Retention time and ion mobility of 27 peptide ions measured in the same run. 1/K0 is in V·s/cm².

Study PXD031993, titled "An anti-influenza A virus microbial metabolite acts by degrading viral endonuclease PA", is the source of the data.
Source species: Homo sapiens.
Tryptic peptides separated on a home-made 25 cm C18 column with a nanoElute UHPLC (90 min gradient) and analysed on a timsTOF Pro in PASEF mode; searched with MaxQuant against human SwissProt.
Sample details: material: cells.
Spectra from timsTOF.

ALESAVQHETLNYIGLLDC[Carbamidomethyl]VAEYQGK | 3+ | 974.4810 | 81.3 min | 1.039
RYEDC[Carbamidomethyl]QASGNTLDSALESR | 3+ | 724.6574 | 29.0 min | 0.896
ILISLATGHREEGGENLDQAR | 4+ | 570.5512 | 35.4 min | 0.905
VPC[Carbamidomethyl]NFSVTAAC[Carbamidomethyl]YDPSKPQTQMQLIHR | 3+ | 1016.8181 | 49.0 min | 1.153
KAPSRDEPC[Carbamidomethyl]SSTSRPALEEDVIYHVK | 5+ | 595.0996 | 28.6 min | 0.907
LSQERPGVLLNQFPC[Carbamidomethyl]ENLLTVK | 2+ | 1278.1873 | 69.0 min | 1.321
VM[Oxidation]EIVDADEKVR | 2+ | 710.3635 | 18.9 min | 0.999
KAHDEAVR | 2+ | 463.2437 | 0.5 min | 0.805
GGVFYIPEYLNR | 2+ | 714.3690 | 68.3 min | 0.987
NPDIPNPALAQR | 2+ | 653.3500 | 33.7 min | 0.958
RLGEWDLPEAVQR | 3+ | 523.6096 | 48.3 min | 0.830
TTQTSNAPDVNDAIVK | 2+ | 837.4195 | 26.8 min | 1.063
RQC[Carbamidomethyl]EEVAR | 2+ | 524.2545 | 6.4 min | 0.878
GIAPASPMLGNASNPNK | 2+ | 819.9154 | 34.9 min | 1.082
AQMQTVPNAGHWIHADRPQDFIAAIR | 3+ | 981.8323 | 59.2 min | 1.142
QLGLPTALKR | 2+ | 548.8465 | 33.6 min | 0.911
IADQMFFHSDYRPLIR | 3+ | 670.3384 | 53.4 min | 0.934
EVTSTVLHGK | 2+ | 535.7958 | 11.4 min | 0.870
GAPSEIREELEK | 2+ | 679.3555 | 22.8 min | 0.987
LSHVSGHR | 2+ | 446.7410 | 2.2 min | 0.797
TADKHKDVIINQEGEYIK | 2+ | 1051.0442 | 20.6 min | 1.198
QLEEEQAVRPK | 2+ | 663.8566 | 10.2 min | 0.992
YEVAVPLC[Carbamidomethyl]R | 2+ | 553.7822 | 40.5 min | 0.877
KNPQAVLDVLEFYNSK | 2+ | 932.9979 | 66.3 min | 1.149
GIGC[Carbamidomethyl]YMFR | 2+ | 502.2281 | 42.8 min | 0.853
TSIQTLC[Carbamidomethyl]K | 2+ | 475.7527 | 16.1 min | 0.817
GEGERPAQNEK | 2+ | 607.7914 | 4.3 min | 0.898